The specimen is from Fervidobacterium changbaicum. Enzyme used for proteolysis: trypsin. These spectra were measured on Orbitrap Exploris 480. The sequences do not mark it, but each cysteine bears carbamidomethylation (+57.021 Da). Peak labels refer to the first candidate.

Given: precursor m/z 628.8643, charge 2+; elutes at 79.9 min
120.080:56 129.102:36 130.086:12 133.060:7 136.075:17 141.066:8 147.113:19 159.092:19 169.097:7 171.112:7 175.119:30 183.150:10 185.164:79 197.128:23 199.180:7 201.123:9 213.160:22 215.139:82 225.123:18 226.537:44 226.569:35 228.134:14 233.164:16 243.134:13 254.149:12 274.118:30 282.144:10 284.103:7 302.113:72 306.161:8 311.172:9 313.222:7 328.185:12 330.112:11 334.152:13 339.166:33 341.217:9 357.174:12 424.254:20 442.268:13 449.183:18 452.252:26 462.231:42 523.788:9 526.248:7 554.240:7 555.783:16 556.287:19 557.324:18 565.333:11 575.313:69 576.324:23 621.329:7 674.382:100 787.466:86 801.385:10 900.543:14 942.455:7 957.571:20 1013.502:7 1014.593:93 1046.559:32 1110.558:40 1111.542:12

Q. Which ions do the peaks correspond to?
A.
ion	m/z
internal LG	171.112
y1	175.119
internal LV-CO	185.164
internal LV	213.160
a2	215.139
b2-H2O	225.123
internal LGG	228.134
b2	243.134
b3-H2O	282.144
b4-H2O	339.166
internal LGGL	341.217
b4	357.174
y8-NH3^2+	442.268
b5-H2O	452.252
y4	462.231
b6-H2O	565.333
y5	575.313
y6	674.382
y7	787.466
y8	900.543
y9	957.571
y10	1014.593

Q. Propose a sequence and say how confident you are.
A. ELGGLLVIGTER [almost certain]

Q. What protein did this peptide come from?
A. Protein translocase subunit SecA (secA, A0AAE5XBY8), residues 551 to 562.

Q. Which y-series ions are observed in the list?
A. y1, y4, y5, y6, y7, y8, y9 and y10.